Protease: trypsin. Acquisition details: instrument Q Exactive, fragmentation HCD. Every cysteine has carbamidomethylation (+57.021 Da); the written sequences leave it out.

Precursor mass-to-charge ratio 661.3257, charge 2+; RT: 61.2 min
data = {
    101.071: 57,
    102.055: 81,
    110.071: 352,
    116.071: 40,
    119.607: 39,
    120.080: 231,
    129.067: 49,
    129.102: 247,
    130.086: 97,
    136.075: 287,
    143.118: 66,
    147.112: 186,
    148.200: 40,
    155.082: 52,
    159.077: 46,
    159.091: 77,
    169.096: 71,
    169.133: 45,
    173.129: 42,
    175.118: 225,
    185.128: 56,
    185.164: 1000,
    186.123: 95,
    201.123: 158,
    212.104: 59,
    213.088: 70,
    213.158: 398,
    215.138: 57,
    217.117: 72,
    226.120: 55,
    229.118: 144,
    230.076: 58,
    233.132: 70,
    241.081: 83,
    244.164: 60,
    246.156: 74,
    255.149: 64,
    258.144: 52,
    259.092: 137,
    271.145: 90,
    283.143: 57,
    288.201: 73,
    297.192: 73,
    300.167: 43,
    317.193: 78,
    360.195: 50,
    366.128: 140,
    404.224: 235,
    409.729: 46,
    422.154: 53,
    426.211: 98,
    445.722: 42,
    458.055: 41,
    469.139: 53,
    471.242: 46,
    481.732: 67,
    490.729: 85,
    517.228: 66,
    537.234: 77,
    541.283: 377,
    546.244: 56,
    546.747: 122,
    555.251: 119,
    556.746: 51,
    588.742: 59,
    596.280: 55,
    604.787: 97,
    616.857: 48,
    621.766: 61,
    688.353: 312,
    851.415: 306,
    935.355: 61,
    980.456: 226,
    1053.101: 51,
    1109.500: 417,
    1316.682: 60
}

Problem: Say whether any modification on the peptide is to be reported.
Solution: No, none to report.

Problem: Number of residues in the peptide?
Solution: Residues: 11.

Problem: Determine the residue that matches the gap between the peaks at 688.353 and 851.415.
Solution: The residue matching the gap of 163.062 is tyrosine (Y), residue mass 163.063.

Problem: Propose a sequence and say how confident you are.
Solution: LVEEYFHSAAR (prob. 99%)

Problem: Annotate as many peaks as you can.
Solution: y_1 at 175.118, y_2 at 246.156, y_3 at 317.193, y_4 at 404.224, y_5 at 541.283, y_5++ at 271.145, y_6 at 688.353, y_7 at 851.415, y_7++ at 426.211, y_8 at 980.456, y_8++ at 490.729, y_9 at 1109.500, y_9++ at 555.251, y_10++ at 604.787, b_2 at 213.158, b_4 at 471.242, y_3-NH3 at 300.167, y_8-H2O++ at 481.732, y_9-H2O++ at 546.244, y_10-NH3++ at 596.280, a_2 at 185.164, internal SA at 159.077, internal VE-CO at 201.123, internal VE at 229.118, internal EE-H2O at 241.081, internal EE at 259.092, internal EEY at 422.154, immonium E at 102.055, immonium H at 110.071, immonium F at 120.080, immonium Y at 136.075

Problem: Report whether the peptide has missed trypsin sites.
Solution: None.

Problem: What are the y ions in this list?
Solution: y1, y2, y3, y4, y5, y6, y7, y8, y9 and y10.

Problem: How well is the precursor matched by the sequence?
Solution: Error -7.1 ppm vs. calculated m/z 661.3304.